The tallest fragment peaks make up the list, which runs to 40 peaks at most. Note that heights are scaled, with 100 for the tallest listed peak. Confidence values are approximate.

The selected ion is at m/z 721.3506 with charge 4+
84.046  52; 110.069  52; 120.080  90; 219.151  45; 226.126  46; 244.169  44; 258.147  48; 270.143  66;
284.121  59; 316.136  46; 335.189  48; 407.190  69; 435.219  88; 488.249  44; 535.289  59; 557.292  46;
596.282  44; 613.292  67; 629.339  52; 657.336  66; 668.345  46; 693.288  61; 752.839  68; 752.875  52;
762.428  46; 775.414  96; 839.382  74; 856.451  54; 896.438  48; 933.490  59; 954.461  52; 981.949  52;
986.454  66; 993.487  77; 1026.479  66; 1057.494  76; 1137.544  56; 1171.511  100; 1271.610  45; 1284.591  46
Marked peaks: 839.382: y_6 | 986.454: y_7 | 1057.494: y_8 | 1171.511: y_9 | 752.839: y_12++ | 981.949: y_16++ | 435.219: b_4 | 856.451: b_16++ | 258.147: y_2-NH3 | 270.143: b_3-H2O | 84.046: imm. E-H2O | 110.069: imm. H | 120.080: imm. F
Candidate peptides:
1. VSTFVVSTVNTQDPHVNAFFQEC[Carbamidomethyl]QK [0.90]
Modifications: carbamidomethylation on C23
Monoisotopic mass: 2881.3705 Da
Share of listed intensity explained: 37%
Bonds covered: 7 of 24
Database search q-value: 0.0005
Precursor neutral mass: 2881.373 Da
Residues whose order the peaks leave open: V1-F4, V5-V9, N10-D13, P14-V16, F20-K25

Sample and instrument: Sample source (organism): Homo sapiens. The digest was prepared with trypsin. MS used: TripleTOF 5600.